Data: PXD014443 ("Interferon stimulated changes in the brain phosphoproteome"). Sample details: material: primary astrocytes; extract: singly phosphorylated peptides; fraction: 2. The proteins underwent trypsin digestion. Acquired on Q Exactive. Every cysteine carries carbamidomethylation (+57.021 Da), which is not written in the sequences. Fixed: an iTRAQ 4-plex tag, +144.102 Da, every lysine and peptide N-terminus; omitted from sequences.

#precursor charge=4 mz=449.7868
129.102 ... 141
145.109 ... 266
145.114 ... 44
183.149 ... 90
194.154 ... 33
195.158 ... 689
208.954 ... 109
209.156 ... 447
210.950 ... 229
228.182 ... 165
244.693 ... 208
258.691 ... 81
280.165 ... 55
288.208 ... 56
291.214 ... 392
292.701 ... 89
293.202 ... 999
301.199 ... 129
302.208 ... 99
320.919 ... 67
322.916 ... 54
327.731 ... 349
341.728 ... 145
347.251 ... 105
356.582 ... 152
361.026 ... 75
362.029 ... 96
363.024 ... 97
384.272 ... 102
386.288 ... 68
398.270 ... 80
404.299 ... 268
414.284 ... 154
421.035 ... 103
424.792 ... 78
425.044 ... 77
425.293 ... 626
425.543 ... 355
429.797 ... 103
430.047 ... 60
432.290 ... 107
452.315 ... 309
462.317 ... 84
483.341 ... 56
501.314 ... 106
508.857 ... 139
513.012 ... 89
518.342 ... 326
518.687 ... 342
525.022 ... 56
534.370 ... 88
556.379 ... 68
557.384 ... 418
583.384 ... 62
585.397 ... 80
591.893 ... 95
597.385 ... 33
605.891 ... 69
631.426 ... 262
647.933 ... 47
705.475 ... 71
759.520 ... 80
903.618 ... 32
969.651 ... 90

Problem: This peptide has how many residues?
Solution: Residue count: 10.

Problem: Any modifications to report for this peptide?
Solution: Yes. To report: phosphorylation on S3.

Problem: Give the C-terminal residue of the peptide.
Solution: Lysine, i.e. K.

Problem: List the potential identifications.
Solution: KVS(ph)PIKINLK 99%

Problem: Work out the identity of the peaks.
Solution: 145.109 (tag ion), 209.156 (b1++), 258.691 (b2++), 291.214 (y1), 293.202 (b3-H3PO4++), 341.728 (b4-H3PO4++), 386.288 (y2-H2O), 398.270 (b5-H3PO4++), 404.299 (y2), 425.293 (precursor-H3PO4++++), 425.543 (precursor-H3PO4++++ iso1), 452.315 (y5++), 483.341 (int(PIK)), 501.314 (y3-NH3), 508.857 (y6++), 518.342 (y3), 534.370 (b6-H3PO4++), 557.384 (y7++), 585.397 (b3-H3PO4), 591.893 (y8-H3PO4++), 631.426 (y4), 647.933 (b8-H3PO4++), 903.618 (y5)

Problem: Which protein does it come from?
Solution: Zinc fingers and homeoboxes protein 3 (Zhx3, Q8C0Q2), residues 716 to 725.

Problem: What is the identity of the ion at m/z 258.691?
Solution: The ion b2++ gives the peak at m/z 258.691; it corresponds to the first 2 residues (KV), charge 2+.

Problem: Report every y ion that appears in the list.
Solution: y1, y2, y3, y4, y5, y6 and y7.

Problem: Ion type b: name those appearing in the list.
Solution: b1 and b2.